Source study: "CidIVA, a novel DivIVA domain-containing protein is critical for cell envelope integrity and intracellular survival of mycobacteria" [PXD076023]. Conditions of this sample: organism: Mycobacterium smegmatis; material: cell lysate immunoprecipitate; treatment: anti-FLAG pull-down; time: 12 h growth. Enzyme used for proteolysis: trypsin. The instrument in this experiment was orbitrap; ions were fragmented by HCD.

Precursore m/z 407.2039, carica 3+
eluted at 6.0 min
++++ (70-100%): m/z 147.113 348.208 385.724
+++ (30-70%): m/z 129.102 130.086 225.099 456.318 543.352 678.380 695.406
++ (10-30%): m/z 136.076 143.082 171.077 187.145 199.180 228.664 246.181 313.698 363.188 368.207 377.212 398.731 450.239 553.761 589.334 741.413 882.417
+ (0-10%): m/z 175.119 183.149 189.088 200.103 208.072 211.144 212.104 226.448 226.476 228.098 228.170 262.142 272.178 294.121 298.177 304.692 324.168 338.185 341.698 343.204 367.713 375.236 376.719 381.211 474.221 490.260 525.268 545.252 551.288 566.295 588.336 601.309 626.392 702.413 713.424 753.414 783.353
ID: ISHVEYQTDK, very strong
Modified residues: none; Chemical formula: C53H82N14O19; Error: +1.5 ppm; Intensity explained: 23%; Bonds covered: 7 of 9; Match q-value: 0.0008; Neutral mass: 1218.590 Da; Stretches of unproven order: S2-H3, Y6-Q7
Annotated peaks: 147.113: y1 | 129.102: y1-H2O | 130.086: y1-NH3 | 136.076: imm. Y | 553.761: y9²⁺ | 882.417: y7 | 363.188: y3 | 545.252: y9-NH3²⁺ | 474.221: y4-NH3 | 338.185: b3 | 783.353: y6 | 566.295: b5 | 262.142: y2